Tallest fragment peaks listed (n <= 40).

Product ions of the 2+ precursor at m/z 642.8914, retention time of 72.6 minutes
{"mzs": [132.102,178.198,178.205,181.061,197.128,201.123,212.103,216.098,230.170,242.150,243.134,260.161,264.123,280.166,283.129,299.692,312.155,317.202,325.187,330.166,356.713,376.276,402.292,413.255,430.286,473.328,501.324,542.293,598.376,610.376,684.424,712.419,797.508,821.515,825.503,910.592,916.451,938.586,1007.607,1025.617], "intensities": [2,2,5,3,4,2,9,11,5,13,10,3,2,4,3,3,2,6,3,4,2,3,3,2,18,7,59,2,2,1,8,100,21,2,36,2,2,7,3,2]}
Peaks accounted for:
ion	m/z
b(5)	712.42
b(3)	501.32
b(6)	825.50
a(6)	797.51
b(2)	430.29
y(2)-H2O	242.15
internal SQ	216.10
y(2)-NH3	243.13
internal PN	212.10
a(5)	684.42
b(7)	938.59
a(3)	473.33
b(1)	317.20
intact tag	230.17
y(3)-NH3	330.17
b(8)-H2O	1007.61
internal PNI	325.19
a(2)	402.29
y(2)	260.16
b(8)	1025.62
b(4)	598.38
internal LS	201.12
a(7)	910.59
y(1)	132.10
First choice: [TMT6plex]-SLAPNILSQL
Reliability: 99%
Runners-up: none
PTMs: a TMT 6/10/11-plex tag on the N-terminus
Precursor error: +2.4 ppm
Explained intensity: 89%
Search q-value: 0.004
Source protein: Peroxiredoxin-5, mitochondrial (Prdx5, P99029)
Residues: 201-210
Taxon: Mus musculus
Peptide ends: one end was not made by the enzyme
Order not fixed by the main ion series: none

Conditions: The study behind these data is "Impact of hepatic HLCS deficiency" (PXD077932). Species sampled: Mus musculus. Sample conditions: run type: fraction series; material: liver; genotype: Hlcs floxed; time: 24 h fasted; tmt mix: eGFP-injected control and iCre-injected Hlcs liver knockout; fraction: 8. The protein sample was treated with trypsin for digestion. The mass spectrometer used was Orbitrap Fusion Lumos, with HCD as the fragmentation method.